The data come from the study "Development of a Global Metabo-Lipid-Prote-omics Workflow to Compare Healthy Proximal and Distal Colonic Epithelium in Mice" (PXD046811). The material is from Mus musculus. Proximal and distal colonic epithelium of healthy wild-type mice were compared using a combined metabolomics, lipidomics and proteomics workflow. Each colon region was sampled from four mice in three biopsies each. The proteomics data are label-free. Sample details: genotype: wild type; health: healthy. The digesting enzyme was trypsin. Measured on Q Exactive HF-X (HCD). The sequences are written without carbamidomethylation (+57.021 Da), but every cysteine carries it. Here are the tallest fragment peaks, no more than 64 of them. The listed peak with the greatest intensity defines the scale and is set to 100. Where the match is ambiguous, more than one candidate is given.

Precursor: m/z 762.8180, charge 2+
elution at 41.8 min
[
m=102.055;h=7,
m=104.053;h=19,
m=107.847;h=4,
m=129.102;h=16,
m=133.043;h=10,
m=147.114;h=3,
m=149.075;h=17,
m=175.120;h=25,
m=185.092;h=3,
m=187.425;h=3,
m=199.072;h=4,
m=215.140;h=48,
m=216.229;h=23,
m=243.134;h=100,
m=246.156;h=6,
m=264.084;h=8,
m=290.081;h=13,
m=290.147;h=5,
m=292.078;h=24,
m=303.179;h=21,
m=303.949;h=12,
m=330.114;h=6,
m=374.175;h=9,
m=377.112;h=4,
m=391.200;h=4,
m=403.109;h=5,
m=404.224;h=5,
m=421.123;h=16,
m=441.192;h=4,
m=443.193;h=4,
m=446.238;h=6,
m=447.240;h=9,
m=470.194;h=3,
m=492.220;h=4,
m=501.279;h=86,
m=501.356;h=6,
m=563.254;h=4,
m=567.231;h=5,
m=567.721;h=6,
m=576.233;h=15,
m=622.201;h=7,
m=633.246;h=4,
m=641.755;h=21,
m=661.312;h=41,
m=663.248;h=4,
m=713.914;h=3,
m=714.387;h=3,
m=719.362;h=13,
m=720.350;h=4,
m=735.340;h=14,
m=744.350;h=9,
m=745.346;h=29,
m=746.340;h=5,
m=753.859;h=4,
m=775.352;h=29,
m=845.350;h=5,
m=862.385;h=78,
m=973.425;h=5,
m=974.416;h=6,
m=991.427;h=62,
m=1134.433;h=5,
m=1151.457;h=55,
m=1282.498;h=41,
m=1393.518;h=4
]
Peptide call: LEMCESNCPTGAR, firm
Modifications: only the fixed ones
Elemental formula: C58H97N19O23S3
Error: +3.1 ppm
Matched intensity: 76%
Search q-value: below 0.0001
Observed mass: 1523.621 Da
Order not fixed by the main ion series: L1-E2
Peak assignments:
175.120 y1
246.156 y2
303.179 y3
404.224 y4
501.279 y5
661.312 y6
775.352 y7
862.385 y8
991.427 y9
1151.457 y10
576.233 y10 2+
1282.498 y11
641.755 y11 2+
243.134 b2
374.175 b3
663.248 b5
845.350 y8-NH3
973.425 y9-H2O
1134.433 y10-NH3
567.231 y10-H2O 2+
567.721 y10-NH3 2+
633.246 y11-NH3 2+
215.140 a2
264.084 internal-MC-CO
290.081 internal-CE
292.078 internal-MC
377.112 internal-CES
403.109 internal-EMC-H2O
421.123 internal-EMC
102.055 imm. E
104.053 imm. M
133.043 imm. C(cam)